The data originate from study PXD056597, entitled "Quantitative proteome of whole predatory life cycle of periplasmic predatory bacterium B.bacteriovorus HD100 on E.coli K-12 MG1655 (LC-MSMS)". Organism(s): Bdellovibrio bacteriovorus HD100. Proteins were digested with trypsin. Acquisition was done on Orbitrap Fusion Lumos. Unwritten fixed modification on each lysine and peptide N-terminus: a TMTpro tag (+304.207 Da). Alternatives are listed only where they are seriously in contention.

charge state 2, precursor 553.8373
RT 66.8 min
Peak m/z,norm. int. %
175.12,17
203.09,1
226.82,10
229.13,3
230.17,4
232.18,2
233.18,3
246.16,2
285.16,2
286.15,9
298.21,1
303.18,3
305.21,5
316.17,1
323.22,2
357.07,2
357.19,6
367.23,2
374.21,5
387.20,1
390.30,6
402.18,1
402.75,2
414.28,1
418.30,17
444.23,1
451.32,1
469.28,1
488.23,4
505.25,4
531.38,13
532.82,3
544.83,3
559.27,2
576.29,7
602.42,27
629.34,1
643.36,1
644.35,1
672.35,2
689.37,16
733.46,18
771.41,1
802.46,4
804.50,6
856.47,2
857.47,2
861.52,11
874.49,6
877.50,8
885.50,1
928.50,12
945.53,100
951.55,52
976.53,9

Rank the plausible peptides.
LLAMAGAR (confident, 99%)

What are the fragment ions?
y1	175.12
y2	246.16
y3	303.18
y4	374.21
y5	505.25
y6	576.29
y7	689.37
b1	418.30
b2	531.38
b3	602.42
b4	733.46
b5	804.50
b6	861.52
y2-NH3	229.13
y3-NH3	286.15
y4-NH3	357.19
y5-NH3	488.23
y6-NH3	559.27
y7-NH3	672.35
a1	390.30
p-H2O^2	544.83
int. AM	203.09
int. LAM	316.17
int. LAMA	387.20
tag ion	305.21

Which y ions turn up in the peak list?
y1, y2, y3, y4, y5, y6 and y7.

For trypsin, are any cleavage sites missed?
None were missed.